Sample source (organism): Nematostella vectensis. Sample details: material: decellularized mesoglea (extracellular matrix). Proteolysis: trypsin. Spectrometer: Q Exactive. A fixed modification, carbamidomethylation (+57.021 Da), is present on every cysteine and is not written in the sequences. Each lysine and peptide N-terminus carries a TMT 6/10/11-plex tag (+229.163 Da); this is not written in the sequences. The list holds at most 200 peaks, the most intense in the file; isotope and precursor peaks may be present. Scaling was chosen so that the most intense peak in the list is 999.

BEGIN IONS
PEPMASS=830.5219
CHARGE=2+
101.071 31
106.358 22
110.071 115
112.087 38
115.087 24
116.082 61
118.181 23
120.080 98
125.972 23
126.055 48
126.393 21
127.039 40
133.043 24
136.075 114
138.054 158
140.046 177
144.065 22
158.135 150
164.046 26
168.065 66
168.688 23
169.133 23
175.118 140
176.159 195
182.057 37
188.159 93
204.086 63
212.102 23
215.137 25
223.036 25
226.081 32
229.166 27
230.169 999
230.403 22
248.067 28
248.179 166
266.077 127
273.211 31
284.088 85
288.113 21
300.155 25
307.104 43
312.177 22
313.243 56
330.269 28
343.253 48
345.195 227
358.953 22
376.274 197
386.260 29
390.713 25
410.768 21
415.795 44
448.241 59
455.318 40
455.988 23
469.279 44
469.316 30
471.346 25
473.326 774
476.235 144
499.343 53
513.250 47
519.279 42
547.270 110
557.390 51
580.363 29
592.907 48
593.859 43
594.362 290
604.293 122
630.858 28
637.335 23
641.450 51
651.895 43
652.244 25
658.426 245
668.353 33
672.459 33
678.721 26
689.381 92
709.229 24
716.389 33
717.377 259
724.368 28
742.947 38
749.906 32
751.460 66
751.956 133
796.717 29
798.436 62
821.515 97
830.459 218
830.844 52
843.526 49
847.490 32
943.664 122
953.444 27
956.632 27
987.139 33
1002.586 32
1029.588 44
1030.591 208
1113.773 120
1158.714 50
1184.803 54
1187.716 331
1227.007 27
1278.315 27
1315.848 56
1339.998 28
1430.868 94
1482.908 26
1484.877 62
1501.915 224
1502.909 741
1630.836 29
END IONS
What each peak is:
y1 +K	376.274
y2 +P	473.326
y4 +LK	943.664
y6 +GL	1113.773
y6^2+	557.390
y7 +A	1184.803
y7^2+	592.907
y8 +M	1315.848
y8^2+	658.426
b1 +D	345.195
b2 +M	476.235
b3 +A	547.270
b4 +G	604.293
b5 +L	717.377
b7 +LK	1187.716
b7^2+	594.362
y2-H2O	455.318
a2	448.241
a3	519.279
a5	689.381
parent-H2O^2+	821.515
int. GLLK	641.450
tag ion	230.169
Potential peptides:
  DMAGLLKPK (prob. 99%)
Modifications: only the fixed ones | Precursor error: -4.2 ppm | Bond coverage: 7 of 8 | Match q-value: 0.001 | Neutral mass: 1659.029 Da